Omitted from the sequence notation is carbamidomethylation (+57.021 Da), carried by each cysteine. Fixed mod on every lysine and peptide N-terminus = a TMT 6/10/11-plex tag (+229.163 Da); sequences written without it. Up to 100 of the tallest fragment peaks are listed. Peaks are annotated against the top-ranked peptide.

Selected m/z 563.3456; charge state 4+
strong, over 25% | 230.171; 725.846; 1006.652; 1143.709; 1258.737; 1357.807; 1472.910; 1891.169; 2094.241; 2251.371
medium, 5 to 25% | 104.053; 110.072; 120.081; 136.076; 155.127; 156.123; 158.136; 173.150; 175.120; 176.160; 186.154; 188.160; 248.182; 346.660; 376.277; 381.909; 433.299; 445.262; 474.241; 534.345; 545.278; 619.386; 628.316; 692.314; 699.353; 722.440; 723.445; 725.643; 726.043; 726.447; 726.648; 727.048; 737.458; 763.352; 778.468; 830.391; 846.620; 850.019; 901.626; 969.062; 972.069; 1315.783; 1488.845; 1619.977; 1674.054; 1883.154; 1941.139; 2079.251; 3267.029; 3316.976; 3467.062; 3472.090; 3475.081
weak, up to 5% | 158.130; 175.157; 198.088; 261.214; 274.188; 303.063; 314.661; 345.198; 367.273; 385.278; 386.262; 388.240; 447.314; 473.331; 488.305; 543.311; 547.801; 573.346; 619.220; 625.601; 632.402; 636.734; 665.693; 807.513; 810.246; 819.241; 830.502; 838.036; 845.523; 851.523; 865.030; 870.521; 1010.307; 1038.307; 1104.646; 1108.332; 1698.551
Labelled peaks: 120.08 imm F, 230.17 whole tag, 345.20 b1, 376.28 y1, 433.30 y2, 534.35 y3, 778.47 y5, 850.02 b10-H2O²⁺, 1472.91 b8, 1619.98 b9
Putative IDs:
1. DKLGAKGDFPTGK	strong, 90%
Formula: C91[13C]16H176N20[15N]4O27
Backbone bonds with an ion: 6 of 12
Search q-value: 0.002
Taxon: Homo sapiens
Residues whose order the peaks leave open: K2-D8

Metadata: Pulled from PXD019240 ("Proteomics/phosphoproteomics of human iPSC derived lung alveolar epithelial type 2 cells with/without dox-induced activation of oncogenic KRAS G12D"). The biological material was derived from Homo sapiens. Recorded for this sample: strain: iPSC line with NKX2-1 GFP and SFTPC tdTomato reporters; material: iPSC-derived alveolar epithelial type 2 cells; genotype: doxycycline-inducible KRAS G12D in AAVS1; extract: whole proteome; tmt mix: doxycycline vs vehicle. Enzyme used for proteolysis: trypsin. The measurements were made on Q Exactive HF-X. Fragment m/z values are singly charged equivalents where a charge could be assigned, and as recorded otherwise.